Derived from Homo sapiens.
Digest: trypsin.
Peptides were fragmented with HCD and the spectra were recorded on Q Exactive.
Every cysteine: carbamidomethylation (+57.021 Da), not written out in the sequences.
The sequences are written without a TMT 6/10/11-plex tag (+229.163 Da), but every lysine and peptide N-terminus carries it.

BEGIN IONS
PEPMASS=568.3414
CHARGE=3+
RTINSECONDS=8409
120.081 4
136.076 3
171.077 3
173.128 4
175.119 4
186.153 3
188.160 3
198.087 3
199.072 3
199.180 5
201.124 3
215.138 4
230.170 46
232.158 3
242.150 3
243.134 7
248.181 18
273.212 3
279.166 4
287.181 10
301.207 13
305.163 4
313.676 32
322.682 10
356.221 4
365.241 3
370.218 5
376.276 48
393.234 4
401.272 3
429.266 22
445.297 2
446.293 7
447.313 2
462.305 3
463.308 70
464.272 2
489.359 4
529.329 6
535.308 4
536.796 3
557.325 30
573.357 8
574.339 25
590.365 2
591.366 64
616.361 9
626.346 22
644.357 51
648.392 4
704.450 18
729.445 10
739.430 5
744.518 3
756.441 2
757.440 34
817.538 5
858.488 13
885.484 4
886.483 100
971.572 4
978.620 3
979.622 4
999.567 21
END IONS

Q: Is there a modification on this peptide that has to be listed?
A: Nope.

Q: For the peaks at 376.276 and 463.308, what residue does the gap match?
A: With a residue mass of 87.032, serine (S) matches the gap of 87.032.

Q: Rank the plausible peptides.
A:
  AQQSLELIQSK (confidence 99%)

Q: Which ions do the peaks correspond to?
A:
  173.128 int. SL-28
  201.124 int. SL
  215.138 int. LE-28
  230.170 cleaved tag
  232.158 y2^2
  242.150 int. IQ
  243.134 int. LE
  273.212 a1
  287.181 y3-18^2
  301.207 b1
  356.221 int. LEL
  376.276 y1
  401.272 a2
  429.266 b2
  445.297 y2-18
  463.308 y2
  529.329 a3
  557.325 b3
  573.357 y3-18
  574.339 y3-17
  591.366 y3
  616.361 a4
  626.346 b4-18
  644.357 b4
  704.450 y4
  729.445 a5
  739.430 b5-18
  757.440 b5
  817.538 y5
  858.488 a6
  886.483 b6
  971.572 a7
  999.567 b7

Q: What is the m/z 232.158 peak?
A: The signal at m/z 232.158 is annotated y2^2: the last 2 residues (SK), charge 2+.